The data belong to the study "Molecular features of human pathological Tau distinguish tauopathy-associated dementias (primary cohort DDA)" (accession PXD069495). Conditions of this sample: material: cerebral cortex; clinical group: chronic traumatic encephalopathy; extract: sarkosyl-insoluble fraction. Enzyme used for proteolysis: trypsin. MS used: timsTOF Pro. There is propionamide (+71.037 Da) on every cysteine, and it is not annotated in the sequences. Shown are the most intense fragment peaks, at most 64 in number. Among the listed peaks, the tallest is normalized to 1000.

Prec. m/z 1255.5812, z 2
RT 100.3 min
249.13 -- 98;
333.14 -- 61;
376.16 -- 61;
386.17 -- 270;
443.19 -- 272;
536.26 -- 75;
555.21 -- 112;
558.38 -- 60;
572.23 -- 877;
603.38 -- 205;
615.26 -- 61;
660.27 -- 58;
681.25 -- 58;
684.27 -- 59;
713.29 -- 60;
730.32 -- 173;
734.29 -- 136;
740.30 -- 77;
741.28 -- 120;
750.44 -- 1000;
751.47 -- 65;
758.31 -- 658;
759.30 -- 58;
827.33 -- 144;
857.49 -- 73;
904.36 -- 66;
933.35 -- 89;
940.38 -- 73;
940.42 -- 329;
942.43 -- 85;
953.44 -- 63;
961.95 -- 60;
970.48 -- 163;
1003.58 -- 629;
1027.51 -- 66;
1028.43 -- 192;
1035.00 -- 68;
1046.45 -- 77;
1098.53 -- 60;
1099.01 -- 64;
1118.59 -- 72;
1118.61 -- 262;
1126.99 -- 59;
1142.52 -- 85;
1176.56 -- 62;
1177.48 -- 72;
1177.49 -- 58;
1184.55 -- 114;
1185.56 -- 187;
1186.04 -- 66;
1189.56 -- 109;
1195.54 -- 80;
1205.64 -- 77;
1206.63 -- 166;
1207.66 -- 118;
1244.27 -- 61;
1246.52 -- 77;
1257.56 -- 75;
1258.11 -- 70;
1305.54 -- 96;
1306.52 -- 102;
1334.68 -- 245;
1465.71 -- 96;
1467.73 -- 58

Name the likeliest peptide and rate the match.
(ac)-TGNAGEWCLMESDPGVFTELIK (99%)

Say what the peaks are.
603.38 -> y(5); 750.44 -> y(6); 1003.58 -> y(9); 1118.61 -> y(10); 1205.64 -> y(11); 1334.68 -> y(12); 1465.71 -> y(13); 1098.53 -> y(19)²⁺; 386.17 -> b(4); 443.19 -> b(5); 572.23 -> b(6); 758.31 -> b(7); 1305.54 -> b(11); 555.21 -> b(6)-NH3; 740.30 -> b(7)-H2O; 741.28 -> b(7)-NH3; 1028.43 -> b(9)-NH3; 730.32 -> a(7)